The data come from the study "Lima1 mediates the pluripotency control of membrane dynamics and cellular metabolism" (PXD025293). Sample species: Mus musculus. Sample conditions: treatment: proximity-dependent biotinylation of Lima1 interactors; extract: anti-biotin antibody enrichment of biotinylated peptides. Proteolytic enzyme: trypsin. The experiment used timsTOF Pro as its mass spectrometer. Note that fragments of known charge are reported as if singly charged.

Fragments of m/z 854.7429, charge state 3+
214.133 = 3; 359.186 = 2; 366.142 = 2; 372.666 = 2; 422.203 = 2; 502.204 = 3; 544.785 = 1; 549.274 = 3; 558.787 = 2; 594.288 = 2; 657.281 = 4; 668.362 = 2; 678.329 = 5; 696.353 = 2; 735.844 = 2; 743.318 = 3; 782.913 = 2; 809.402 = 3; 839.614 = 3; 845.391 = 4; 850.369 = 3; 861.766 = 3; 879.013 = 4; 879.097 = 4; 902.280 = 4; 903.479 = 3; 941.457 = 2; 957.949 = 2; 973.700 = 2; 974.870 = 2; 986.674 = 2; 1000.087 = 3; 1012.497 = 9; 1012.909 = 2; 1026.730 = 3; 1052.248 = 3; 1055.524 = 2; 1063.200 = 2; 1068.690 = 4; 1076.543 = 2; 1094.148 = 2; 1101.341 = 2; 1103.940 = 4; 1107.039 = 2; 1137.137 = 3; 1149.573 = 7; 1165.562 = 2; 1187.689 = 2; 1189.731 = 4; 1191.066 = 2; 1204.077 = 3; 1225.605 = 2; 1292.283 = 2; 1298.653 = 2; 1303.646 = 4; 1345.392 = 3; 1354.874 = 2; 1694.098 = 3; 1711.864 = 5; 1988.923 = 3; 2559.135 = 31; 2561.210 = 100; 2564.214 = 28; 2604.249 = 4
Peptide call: HPDQQHVVATGGQDGM(ox)LSIWDVR, probability 90%
PTMs: oxidation on M16; Formula: C109H168N34O36S; Calculated mass: 2561.2081 Da; Error: -0.5 ppm; Cleavages seen: 6 of 22; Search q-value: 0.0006; Taxon: Mus musculus; Neutral mass: 2561.207 Da; Residues the ladder does not order: H1-D3, Q4-H6, T10-Q13, G15-R23
Labelled peaks:
1012.497 b9+
678.329 b13++
743.318 b6+
1204.077 y22-H2O++
735.844 b14++
1107.039 y20++
941.457 b8+